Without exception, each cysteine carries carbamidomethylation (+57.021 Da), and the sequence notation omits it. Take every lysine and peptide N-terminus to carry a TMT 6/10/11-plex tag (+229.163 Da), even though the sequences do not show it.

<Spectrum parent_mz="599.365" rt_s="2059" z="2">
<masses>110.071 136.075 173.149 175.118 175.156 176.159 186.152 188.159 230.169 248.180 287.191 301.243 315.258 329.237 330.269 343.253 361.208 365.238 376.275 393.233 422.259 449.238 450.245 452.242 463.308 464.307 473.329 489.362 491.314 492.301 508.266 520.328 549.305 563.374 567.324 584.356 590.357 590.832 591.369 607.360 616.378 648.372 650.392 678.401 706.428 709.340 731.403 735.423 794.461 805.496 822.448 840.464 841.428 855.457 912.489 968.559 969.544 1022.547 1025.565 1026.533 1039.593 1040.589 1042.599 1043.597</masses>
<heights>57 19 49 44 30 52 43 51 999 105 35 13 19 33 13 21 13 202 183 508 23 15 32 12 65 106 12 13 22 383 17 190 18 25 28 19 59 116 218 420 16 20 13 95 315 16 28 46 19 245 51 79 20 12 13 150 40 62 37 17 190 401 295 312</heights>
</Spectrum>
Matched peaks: y1 +K = 376.275, y2 +S = 463.308, y3 +G = 520.328, y4 +S = 607.360, y5 +V = 706.428, y6 +V = 805.496, b1 +Y = 393.233, b2 +V = 492.301, b3 +V = 591.369, b4 +S = 678.401, b5 +G = 735.423, b6 +S = 822.448, a1 = 365.238, a2 = 464.307, a3 = 563.374, a6 = 794.461, precursor-H2O++ = 590.357, imm. Y = 136.075, intact tag = 230.169
Peptide call: YVVSGSK (prob. 0.99)
Molecular formula: C49[13C]8H94N10[15N]2O15
Explained intensity: 61%
Bonds covered: 6 of 6
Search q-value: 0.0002
Organism: Mus musculus
Precursor neutral mass: 1196.715 Da

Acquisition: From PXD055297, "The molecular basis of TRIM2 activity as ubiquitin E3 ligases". Organisms in this study: Homo sapiens and Mus musculus. Experimental condition: method: TMT isobaric labelling, high pH reversed-phase fractionation, nanoLC-MS/MS DDA; fraction: fraction 3. The proteins had been digested by trypsin. MS/MS fragmentation: HCD.